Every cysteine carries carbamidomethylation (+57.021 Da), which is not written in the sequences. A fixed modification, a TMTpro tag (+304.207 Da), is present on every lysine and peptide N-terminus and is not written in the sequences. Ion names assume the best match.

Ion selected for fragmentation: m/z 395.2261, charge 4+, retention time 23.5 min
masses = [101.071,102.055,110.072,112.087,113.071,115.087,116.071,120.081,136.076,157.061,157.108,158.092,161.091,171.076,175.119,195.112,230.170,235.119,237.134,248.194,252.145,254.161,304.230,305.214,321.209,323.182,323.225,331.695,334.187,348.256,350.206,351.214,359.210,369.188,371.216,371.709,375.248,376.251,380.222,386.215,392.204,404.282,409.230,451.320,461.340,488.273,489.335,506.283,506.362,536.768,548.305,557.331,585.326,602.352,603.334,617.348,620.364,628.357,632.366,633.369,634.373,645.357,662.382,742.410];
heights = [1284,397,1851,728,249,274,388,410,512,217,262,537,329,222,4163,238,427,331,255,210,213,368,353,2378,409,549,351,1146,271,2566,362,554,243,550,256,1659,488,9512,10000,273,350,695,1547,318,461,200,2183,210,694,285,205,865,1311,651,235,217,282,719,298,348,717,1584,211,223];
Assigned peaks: 101.071 (imm. Q); 110.072 (imm. H); 112.087 (imm. R-17); 157.108 (y1-18); 158.092 (y1-17); 175.119 (y1); 195.112 (internal-PP); 235.119 (internal-PH); 254.161 (internal-PR); 305.214 (intact tag); 323.182 (y5-17(2+)); 331.695 (y5(2+)); 348.256 (a1); 351.214 (internal-PPR); 371.709 (y6-17(2+)); 376.251 (b1); 380.222 (y6(2+)); 392.204 (y3-17); 409.230 (y3); 461.340 (a2); 488.273 (internal-PRPH); 489.335 (b2); 536.768 (y9-17(2+)); 548.305 (y4-17); 585.326 (internal-PPRPH); 645.357 (y5-17); 662.382 (y5); 742.410 (y6-17)
Interpretation: ALQSDPPRPHR, probability 99%
Modifications: only the fixed ones
Elemental formula: C62[13C]7H113N21[15N]2O19
Mass error: -0.4 ppm
Bond coverage: 6 of 10
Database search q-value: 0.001
Source protein: Amyloid beta precursor like protein 2 (APLP2, Q06481)
Protein positions: 478-488

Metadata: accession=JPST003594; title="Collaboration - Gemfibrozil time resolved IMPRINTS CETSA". Derived from Homo sapiens. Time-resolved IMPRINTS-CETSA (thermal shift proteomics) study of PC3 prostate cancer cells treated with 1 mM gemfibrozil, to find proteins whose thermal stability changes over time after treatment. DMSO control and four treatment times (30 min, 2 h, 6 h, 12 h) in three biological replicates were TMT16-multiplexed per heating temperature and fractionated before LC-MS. Conditions of this sample: strain: PC3; fraction: 7. Proteins were proteolysed with trypsin. Fragmentation was carried out by HCD, with Q Exactive as the instrument.